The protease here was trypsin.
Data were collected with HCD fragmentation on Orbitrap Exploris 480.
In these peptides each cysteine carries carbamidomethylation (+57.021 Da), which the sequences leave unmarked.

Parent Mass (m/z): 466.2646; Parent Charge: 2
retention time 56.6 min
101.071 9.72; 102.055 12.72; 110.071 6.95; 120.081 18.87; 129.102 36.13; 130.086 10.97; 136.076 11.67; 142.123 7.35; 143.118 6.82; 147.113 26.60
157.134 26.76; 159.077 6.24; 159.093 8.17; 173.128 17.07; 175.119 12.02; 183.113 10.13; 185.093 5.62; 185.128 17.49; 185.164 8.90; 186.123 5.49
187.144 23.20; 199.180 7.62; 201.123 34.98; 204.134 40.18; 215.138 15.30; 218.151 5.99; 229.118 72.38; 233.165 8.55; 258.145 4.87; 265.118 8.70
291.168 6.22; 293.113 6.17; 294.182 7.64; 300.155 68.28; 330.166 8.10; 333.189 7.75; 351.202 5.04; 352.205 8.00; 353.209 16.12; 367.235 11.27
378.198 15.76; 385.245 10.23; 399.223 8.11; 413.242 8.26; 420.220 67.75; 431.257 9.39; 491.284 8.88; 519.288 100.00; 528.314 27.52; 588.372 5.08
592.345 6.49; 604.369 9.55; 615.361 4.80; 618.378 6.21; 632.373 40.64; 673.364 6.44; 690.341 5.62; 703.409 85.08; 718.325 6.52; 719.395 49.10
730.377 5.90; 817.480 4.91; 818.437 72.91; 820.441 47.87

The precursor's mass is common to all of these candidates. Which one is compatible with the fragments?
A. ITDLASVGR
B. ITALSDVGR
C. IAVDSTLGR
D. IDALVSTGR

It is D, IDALVSTGR. Matches among the b and y ions: 4 for A, 3 for B, 4 for C and 11 for D.

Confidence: firm, 99%
Matched peaks:
y1	175.12
y3	333.19
y4	420.22
y5	519.29
y6	632.37
y7	703.41
y7(2+)	352.21
y8	818.44
b2	229.12
b3	300.16
b4	413.24
a2	201.12
a4	385.25
internal AL-CO	157.13
internal TG	159.08
internal AL	185.13
internal DALV	399.22
Likely also present: ITDLISSGK (2+), giving y1 147.11, y2 204.13, b2 215.14, y3 291.17, b3 330.17, y4 378.20, y5 491.28, y6 604.37, y7 719.40, y8 820.44